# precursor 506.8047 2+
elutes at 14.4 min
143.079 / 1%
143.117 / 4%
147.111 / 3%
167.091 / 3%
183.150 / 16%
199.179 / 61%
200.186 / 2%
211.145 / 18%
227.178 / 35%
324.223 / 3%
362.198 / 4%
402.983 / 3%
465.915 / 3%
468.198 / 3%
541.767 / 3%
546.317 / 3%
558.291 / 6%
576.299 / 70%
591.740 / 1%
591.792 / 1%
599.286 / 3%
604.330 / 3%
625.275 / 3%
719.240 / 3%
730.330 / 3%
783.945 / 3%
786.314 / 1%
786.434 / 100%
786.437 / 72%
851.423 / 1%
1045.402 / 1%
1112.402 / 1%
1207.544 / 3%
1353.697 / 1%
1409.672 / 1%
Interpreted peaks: 147.111 [y1 +K] | 576.299 [y6] | 786.437 [y8 +PI] | 227.178 [b2 +II] | 324.223 [b3 +P] | 558.291 [y6-H2O] | 199.179 [a2] | 183.150 [int IP-CO] | 211.145 [int IP]
Candidate sequences:
1. IIPIPSGSTK (90%)
PTMs: none
Precursor mass error: -1.6 ppm
Explained intensity: 65%
Bond coverage: 4 of 9
Residues the ladder does not order: P5-T9

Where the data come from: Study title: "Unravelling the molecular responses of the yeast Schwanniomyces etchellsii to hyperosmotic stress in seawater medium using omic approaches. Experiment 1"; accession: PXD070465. Sample details: organism: Schwanniomyces etchellsii; strain: CECT 11406; material: yeast cells. Digestion: trypsin. The instrument used was TripleTOF 6600+.